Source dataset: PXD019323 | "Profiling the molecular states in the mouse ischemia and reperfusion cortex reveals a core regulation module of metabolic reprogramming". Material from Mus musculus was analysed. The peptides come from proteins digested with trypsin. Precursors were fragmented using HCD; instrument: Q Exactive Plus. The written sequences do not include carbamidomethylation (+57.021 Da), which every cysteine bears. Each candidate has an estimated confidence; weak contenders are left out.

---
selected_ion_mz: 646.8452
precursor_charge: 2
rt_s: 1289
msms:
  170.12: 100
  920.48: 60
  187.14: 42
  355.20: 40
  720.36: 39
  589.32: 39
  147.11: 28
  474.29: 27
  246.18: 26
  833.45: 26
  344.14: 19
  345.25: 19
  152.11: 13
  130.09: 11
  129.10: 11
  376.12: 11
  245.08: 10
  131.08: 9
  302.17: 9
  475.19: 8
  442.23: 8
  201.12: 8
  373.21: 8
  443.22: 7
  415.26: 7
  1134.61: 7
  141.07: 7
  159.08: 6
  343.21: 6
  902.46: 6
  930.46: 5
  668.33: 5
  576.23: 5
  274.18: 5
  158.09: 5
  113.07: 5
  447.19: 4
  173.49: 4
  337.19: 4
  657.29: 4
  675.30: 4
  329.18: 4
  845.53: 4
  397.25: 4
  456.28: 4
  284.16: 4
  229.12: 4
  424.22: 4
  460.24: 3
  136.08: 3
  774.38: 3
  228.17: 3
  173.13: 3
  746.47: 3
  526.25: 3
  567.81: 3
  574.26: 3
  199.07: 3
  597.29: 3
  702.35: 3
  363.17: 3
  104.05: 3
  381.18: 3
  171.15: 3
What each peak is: {"y1": 147.11, "y2": 246.18, "y3": 345.25, "y4": 474.29, "y5": 589.32, "y6": 720.36, "y7": 833.45, "y8": 920.48, "y9": 1134.61, "y9++": 567.81, "b2": 159.08, "b3": 373.21, "b4": 460.24, "y1-H2O": 129.10, "y1-NH3": 130.09, "y2-H2O": 228.17, "y4-H2O": 456.28, "y6-H2O": 702.35, "y8-H2O": 902.46, "b2-H2O": 141.07, "b3-H2O": 355.20, "b4-H2O": 442.23, "b4-NH3": 443.22, "a2": 131.08, "internal-SL-CO": 173.13, "internal-SL": 201.12, "internal-EV": 229.12, "internal-DE": 245.08, "internal-K[+86.0368]S-CO": 274.18, "internal-K[+86.0368]S-H2O": 284.16, "internal-K[+86.0368]S": 302.17, "internal-DEV": 344.14, "internal-MDE": 376.12, "internal-SLMD": 447.19, "internal-MDEV": 475.19, "Imm-M": 104.05}
Proposed sequence: GTK[+86.0368]SLMDEVVK (prob. 0.90)
PTMs: hydroxyisobutyrylation on K3
Calculated monoisotopic mass: 1291.6694 Da
Precursor error: +5.0 ppm
Bond coverage: 9 of 10
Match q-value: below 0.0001
Protein: Phosphoglycerate kinase 1 (Pgk1, P09411)
Position in protein: 351-361